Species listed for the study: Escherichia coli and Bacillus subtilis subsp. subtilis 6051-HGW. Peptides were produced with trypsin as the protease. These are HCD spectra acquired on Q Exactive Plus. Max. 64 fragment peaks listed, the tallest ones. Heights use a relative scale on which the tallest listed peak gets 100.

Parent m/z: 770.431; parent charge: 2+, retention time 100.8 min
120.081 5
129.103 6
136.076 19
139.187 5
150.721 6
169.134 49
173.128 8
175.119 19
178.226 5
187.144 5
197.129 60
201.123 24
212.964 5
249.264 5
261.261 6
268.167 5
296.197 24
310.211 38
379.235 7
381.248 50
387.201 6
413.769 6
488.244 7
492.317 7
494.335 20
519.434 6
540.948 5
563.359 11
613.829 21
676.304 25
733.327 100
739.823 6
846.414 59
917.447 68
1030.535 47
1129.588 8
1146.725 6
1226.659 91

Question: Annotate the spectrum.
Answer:
175.12 y1 +R
387.20 y3 +PD
488.24 y4 +T
676.30 y6 +GM
733.33 y7 +G
846.41 y8 +I
917.45 y9 +A
1030.54 y10 +I
1129.59 y11 +V
1226.66 y12 +P
613.83 y12(2+)
201.12 b2 +IS
296.20 b3-18
492.32 b5-18
173.13 a2
169.13 int(PV-28)
197.13 int(PV)
310.21 int(IPV)
381.25 int(PVIA)
494.34 int(PVIAI)

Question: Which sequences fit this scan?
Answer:
  ISIPVIAIGGMTPDR 99%

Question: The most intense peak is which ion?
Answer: m/z 733.327 is assigned as y7, that is, the last 7 residues (GGMTPDR), charge 1+.